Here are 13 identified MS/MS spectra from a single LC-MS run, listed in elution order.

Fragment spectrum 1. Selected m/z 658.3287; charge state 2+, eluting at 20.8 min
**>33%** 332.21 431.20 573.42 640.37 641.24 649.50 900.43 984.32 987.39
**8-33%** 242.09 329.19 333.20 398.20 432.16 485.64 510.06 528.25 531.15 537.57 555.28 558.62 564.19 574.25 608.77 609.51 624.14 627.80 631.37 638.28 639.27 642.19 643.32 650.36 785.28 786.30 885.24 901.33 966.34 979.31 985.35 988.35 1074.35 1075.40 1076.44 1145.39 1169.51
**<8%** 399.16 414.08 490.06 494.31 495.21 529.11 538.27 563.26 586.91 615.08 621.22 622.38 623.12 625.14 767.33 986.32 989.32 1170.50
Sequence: VAASSDEPQVGQK
Conf.: 0.99
Ions assigned: b3 (242.09) | b4 (329.19) | y3 (332.21) | b5-H2O (398.20) | y4-NH3 (414.08) | y4 (431.20) | y4 isotope (432.16) | y9^2+ (494.31) | b6 (531.15) | y11^2+ (573.42) | y12^2+ (608.77) | y6-NH3 (639.27) | precursor-H2O^2+ (649.50) | y7-H2O (767.33) | y7 (785.28) | b9 (885.24) | y8 (900.43) | b10-H2O (966.34) | b10 (984.32) | b10 isotope (985.35) | y9 (987.39) | y9 isotope (988.35) | y10 (1074.35) | y10 isotope (1075.40) | y11 (1145.39) | b12 (1169.51)

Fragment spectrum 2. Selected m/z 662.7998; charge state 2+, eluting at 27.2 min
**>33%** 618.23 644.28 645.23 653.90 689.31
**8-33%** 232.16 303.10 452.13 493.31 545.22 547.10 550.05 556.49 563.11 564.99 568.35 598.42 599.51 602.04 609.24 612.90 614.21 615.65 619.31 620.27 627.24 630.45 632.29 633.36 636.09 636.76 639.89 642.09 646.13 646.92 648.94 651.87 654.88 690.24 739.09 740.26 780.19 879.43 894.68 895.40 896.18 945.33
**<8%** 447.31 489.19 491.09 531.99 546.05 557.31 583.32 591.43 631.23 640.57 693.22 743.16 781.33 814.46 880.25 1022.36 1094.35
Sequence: [+42.0106]-SFGGSSAGSGGQAGR
Conf.: 0.99
Ions assigned: y2 (232.16) | y3 (303.10) | y6 (545.22) | y6 isotope (546.05) | b6-H2O (547.10) | y14^2+ (598.42) | y7-H2O (614.21) | b7-H2O (618.23) | y7 (632.29) | b7 (636.09) | precursor-H2O^2+ (653.90) | y8 (689.31) | y8 isotope (690.24) | b8 (693.22) | b9 (780.19) | b9 isotope (781.33) | b12 (1022.36)

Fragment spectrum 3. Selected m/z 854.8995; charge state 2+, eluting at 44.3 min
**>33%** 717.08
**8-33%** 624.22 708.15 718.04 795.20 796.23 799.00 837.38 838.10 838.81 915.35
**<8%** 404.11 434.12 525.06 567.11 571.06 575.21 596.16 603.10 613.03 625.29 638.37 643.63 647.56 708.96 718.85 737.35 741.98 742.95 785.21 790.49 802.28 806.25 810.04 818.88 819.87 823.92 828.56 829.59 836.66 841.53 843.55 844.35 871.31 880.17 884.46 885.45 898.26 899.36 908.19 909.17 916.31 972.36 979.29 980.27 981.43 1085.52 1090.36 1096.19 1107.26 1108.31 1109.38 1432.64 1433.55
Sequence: LLEQEDEDLGYDAAK
Conf.: 0.90
Ions assigned: y4 (404.11) | y5 (567.11) | b5-NH3 (596.16) | y6 (624.22) | y6 isotope (625.29) | y7 (737.35) | b8 (972.36) | b9 (1085.52)

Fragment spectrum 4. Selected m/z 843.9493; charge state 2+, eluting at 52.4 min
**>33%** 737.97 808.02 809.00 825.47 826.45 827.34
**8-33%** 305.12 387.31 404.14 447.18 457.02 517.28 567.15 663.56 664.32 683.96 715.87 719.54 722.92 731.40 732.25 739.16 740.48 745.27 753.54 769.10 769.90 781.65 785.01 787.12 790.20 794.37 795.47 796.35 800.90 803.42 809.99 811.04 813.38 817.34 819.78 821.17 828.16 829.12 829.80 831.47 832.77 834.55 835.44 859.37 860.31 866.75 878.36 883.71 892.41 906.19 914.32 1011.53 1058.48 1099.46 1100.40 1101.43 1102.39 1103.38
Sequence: NVLEENEGATLIVSAK
Conf.: 0.90
Ions assigned: y3 (305.12) | y4 (404.14) | y5 (517.28) | b5-H2O (567.15) | y7 (731.40) | y9 (859.37) | y11 (1102.39) | y11 isotope (1103.38)

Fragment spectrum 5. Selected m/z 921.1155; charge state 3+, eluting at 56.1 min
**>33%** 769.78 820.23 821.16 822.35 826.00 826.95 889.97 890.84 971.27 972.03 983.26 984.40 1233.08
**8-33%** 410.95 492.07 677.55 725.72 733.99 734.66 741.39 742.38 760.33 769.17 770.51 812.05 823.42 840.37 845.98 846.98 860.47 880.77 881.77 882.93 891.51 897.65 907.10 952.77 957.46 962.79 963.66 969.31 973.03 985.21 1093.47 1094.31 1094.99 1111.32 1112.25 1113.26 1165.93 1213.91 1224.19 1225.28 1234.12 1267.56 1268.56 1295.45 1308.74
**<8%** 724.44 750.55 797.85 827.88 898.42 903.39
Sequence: SPLPPTRPSC[+57.0215]PLYAIQYPC[+57.0215]EVC[+57.0215]R
Conf.: 0.90
Ions assigned: b5 or y7^2+ (492.07) | b13^2+ (733.99) | b14-H2O^2+ (760.33) | b14^2+ (769.78) | y6 (820.23) | y6 isotope (821.16) | b15^2+ (826.00) | b16^2+ (889.97) | b17^2+ (971.27) | y7 (983.26) | y7 isotope (984.40) | b10 (1093.47) | y8-NH3 (1094.31) | y8 (1111.32) | y8 isotope (1112.25) | b21^2+ (1213.91) | y20^2+ (1233.08) | y10 (1295.45)

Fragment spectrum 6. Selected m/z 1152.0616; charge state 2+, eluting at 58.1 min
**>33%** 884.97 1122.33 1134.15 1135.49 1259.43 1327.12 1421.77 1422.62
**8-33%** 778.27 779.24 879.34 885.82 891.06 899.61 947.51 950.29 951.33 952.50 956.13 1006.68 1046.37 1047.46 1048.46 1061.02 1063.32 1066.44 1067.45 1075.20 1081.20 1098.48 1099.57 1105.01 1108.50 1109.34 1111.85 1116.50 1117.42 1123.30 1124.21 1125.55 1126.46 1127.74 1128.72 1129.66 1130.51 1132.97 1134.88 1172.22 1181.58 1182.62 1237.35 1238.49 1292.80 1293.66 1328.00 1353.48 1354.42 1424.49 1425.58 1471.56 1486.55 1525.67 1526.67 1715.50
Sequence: HAGDLGNITAGDDGTATFTIIDK
Conf.: 0.90
Ions assigned: b8 (778.27) | b8 isotope (779.24) | b9 (879.34) | b10 (950.29) | b10 isotope (951.33) | y10 (1066.44) | b12 (1122.33) | b12 isotope (1123.30) | y11 (1181.58) | y11 isotope (1182.62) | b13 (1237.35) | b13 isotope (1238.49) | y13 (1353.48) | y13 isotope (1354.42) | y14 (1424.49) | y15 (1525.67)

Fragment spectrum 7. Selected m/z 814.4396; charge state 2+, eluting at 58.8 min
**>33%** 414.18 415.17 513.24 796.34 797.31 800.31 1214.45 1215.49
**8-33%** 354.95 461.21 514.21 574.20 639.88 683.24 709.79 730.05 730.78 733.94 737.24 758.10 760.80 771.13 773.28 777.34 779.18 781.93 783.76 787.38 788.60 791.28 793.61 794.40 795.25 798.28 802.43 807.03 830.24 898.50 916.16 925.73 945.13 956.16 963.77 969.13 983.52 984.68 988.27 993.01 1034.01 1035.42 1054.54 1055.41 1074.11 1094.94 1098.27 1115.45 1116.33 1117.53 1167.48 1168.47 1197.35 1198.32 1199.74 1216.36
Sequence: M[+15.9949]VDVLNEQGIVPGIK
Conf.: 0.90
Ions assigned: y4 (414.18) | b4 (461.21) | y5 (513.24) | b5 (574.20) | y7 (683.24) | b7-NH3 (800.31) | y10 (1054.54) | y10 isotope (1055.41) | b10 (1115.45) | b10 isotope (1116.33) | y11 (1167.48) | y11 isotope (1168.47) | b11 (1214.45) | b11 isotope (1215.49)

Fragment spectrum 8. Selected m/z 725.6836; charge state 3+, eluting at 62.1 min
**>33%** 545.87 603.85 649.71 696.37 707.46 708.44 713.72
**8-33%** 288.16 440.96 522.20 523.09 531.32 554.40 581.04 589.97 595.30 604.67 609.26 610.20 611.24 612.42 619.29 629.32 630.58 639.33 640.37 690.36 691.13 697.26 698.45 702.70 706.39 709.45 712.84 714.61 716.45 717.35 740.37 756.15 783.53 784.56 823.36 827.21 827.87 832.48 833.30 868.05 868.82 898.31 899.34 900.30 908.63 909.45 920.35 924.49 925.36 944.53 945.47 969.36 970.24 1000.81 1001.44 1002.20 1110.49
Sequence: SDKQYVWEAVADSSSYAIR
Conf.: 0.99
Ions assigned: y2 (288.16) | y4 (522.20) | b9^2+ (554.40) | b10^2+ (603.85) | y5 (609.26) | b11^2+ (639.33) | y6 (696.37) | b13^2+ (740.37) | y8 (898.31) | y8 isotope (899.34) | b17^2+ (944.53) | y9 (969.36) | y9 isotope (970.24) | b18^2+ (1001.44)

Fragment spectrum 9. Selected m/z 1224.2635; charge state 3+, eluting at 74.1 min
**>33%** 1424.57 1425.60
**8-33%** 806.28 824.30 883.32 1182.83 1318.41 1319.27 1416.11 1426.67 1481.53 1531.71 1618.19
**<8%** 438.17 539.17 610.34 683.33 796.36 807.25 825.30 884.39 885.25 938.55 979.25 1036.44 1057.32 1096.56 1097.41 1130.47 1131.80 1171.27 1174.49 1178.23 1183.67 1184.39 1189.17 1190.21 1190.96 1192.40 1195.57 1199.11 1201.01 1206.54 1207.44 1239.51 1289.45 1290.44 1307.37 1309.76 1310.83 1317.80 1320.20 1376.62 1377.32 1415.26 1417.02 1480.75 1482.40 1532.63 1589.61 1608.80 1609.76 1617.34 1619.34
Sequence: APIGVGDTIPDGTLPYFDENDQMQNVSIHSLAAGK
Conf.: 0.90
Ions assigned: b5 (438.17) | b7 (610.34) | y7 (683.33) | y8 (796.36) | b9-H2O (806.28) | b9-H2O isotope (807.25) | b9 (824.30) | b9 isotope (825.30) | y9 (883.32) | y9 isotope (884.39) | b11 (1036.44) | y11 (1096.56) | y11 isotope (1097.41) | y21^2+ (1182.83) | y12-H2O (1206.54) | y24^2+ (1318.41) | y26^2+ (1424.57) | y27^2+ (1480.75) | y28^2+ (1531.71) | y30^2+ (1617.34)

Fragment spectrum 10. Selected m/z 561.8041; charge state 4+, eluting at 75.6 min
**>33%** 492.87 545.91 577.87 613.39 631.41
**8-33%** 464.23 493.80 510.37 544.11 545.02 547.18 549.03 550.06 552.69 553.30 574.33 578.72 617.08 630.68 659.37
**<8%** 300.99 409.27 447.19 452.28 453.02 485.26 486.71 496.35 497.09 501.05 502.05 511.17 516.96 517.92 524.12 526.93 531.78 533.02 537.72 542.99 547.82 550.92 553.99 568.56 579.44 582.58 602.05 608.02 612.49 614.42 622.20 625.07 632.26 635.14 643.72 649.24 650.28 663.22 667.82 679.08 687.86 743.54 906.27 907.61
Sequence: GIGHAIVEELAGLGAIVHTC[+57.0215]AR
Conf.: 0.90
Ions assigned: y8^2+ (464.23) | y9^2+ (492.87) | b10^2+ (510.37) | b11^2+ (545.91) | b12^2+ (574.33) | y11^2+ (577.87) | y12^2+ (613.39) | b13^2+ (630.68) | b14^2+ (659.37)

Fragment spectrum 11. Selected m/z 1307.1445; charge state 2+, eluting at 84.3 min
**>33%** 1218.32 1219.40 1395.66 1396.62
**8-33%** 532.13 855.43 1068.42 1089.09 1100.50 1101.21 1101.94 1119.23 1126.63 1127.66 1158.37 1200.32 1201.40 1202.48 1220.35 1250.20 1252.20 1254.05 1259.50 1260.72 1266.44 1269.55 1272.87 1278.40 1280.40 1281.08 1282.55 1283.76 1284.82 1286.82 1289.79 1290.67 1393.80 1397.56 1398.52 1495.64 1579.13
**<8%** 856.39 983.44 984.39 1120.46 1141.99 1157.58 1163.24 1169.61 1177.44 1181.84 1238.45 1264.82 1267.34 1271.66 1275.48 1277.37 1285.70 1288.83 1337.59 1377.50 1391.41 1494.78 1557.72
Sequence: DAEWINDFGAVPESVQPLLSPNSK
Conf.: 0.90
Ions assigned: y5 (532.13) | y8 (855.43) | y8 isotope (856.39) | y9 (983.44) | b10-H2O (1101.21) | b10 (1119.23) | y11 (1169.61) | b11-H2O (1200.32) | b11-NH3 (1201.40) | b11-NH3 isotope (1202.48) | b11 (1218.32) | b11 isotope (1219.40) | y13-H2O (1377.50) | y13 (1395.66) | y13 isotope (1396.62) | y14 (1494.78)

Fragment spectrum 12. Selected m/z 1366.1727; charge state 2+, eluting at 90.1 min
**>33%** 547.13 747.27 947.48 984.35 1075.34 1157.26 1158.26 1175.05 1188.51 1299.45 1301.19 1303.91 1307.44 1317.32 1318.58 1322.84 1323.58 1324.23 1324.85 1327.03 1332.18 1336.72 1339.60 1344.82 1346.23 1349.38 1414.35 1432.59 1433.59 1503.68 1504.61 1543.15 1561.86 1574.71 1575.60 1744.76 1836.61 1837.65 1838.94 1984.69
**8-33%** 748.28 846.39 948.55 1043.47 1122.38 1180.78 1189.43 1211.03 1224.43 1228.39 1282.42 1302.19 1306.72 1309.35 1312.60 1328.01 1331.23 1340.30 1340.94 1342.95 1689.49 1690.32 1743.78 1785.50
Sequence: LPDATFSYFDAADELQTVTVADLTK
Conf.: 0.99
Ions assigned: y5 (547.13) | y7 (747.27) | y7 isotope (748.28) | y8 (846.39) | y9 (947.48) | y9 isotope (948.55) | y10 (1075.34) | b10 (1157.26) | y11 (1188.51) | y11 isotope (1189.43) | b11 (1228.39) | b12 (1299.45) | y24^2+ (1309.35) | y12 (1317.32) | b13 (1414.35) | y13 (1432.59) | y13 isotope (1433.59) | y14 (1503.68) | y14 isotope (1504.61) | y15 (1574.71) | y15 isotope (1575.60) | y16 (1689.49) | y17 (1836.61) | y17 isotope (1837.65) | b18 (1984.69)

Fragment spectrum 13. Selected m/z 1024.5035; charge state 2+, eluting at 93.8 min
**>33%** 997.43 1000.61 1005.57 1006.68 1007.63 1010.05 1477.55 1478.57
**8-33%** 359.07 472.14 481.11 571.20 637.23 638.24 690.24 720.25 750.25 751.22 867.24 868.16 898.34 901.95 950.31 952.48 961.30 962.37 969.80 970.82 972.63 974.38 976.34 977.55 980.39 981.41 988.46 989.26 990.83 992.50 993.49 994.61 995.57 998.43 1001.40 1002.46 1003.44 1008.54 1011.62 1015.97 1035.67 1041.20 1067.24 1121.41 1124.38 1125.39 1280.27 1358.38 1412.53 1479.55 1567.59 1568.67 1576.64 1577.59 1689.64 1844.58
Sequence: GIGSFLDSFGSLFSSDNIGK
Conf.: 0.90
Ions assigned: b7 (690.24) | y7 (720.25) | y8 (867.24) | y8 isotope (868.16) | y9-H2O (962.37) | y9 (980.39) | y10 (1067.24) | y11 (1124.38) | y11 isotope (1125.39) | y13 (1358.38) | b18 (1844.58)

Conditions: Digestion of the proteins employed trypsin. Precursor fragmentation: CID. Expect fragment mass errors of up to 0.5 m/z.